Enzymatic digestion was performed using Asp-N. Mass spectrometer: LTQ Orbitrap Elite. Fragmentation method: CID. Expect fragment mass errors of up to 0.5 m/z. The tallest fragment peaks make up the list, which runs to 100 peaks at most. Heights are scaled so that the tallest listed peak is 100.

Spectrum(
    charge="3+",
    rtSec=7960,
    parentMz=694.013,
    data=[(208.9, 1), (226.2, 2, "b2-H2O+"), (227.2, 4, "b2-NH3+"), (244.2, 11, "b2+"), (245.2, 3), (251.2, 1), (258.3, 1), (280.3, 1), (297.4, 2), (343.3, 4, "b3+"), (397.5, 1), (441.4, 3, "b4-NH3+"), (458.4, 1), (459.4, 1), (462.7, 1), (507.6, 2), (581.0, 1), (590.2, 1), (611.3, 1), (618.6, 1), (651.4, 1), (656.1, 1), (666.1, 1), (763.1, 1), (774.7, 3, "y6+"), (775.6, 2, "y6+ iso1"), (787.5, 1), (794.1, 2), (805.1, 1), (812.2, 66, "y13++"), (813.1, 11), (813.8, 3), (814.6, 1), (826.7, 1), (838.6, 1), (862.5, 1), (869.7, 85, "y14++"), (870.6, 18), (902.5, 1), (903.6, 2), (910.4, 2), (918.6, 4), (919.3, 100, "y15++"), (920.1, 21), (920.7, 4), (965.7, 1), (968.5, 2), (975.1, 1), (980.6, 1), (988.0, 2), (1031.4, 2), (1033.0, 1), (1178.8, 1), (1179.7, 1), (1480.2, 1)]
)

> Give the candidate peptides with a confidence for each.
DQVDPFSLFQEFMVHLK [99%]

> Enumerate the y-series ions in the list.
y6, y13, y14 and y15.